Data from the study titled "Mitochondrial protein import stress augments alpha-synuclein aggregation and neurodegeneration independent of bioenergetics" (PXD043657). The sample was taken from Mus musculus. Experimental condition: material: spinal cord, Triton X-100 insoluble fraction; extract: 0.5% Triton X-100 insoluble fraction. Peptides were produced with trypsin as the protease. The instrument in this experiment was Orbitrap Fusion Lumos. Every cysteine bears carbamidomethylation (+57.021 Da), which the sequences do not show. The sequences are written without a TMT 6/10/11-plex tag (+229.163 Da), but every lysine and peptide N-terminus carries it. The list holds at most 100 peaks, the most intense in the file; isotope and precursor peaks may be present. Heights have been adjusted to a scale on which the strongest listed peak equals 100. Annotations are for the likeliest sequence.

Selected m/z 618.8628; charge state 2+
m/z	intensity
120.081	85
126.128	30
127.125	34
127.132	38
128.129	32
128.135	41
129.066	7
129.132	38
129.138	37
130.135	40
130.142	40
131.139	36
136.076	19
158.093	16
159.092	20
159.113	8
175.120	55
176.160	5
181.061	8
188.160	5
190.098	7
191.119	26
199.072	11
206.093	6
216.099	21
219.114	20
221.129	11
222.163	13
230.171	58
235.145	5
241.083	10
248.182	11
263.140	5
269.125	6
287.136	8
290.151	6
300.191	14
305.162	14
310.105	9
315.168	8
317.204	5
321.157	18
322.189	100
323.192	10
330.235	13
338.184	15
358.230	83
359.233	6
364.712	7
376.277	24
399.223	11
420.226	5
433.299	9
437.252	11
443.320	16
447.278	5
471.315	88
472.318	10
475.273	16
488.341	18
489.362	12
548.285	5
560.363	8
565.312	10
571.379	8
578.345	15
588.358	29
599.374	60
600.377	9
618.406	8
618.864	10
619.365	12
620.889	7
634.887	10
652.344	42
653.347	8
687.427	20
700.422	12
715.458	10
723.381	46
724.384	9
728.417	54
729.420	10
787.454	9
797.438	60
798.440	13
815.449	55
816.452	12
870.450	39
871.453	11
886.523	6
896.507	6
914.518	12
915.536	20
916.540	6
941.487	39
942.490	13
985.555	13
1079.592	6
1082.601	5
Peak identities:
mz,ion
322.189,y2
120.081,immonium F
230.171,cleaved tag
175.120,y1
128.135,reporter ion
130.135,reporter ion
130.142,reporter ion
127.132,reporter ion
129.132,reporter ion
129.138,reporter ion
131.139,reporter ion
127.125,reporter ion
128.129,reporter ion
126.128,reporter ion
588.358,b4
687.427,b5
915.536,b7
475.273,b3
158.093,y1-NH3
305.162,y2-NH3
619.365,precursor++ iso1
618.864,precursor++
323.192,y2 iso1
560.363,a4
916.540,b7 iso1
317.204,b1
447.278,a3
Best match: SGTLVIDFR
Posterior probability: 0.99
PTMs: only the fixed ones; Chemical formula: C53[13C]4H94N13[15N]O16; Precursor error: +2.7 ppm; Matched intensity: 40%; Backbone bonds with an ion: 6 of 8; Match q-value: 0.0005; Protein match: Neurofascin (Nfasc, Q810U3); Protein positions: 96-104
Further peaks fit a co-eluting peptide: QIQESVAFASQVYR (3+, m/z 619.00): y2 338.184, y3 437.252, b2 471.315, y4 565.312, b3 599.374, y5 652.344, y6 723.381, b4 728.417, b5 815.449, y7 870.450, b6 914.518, y8 941.487, b7 985.555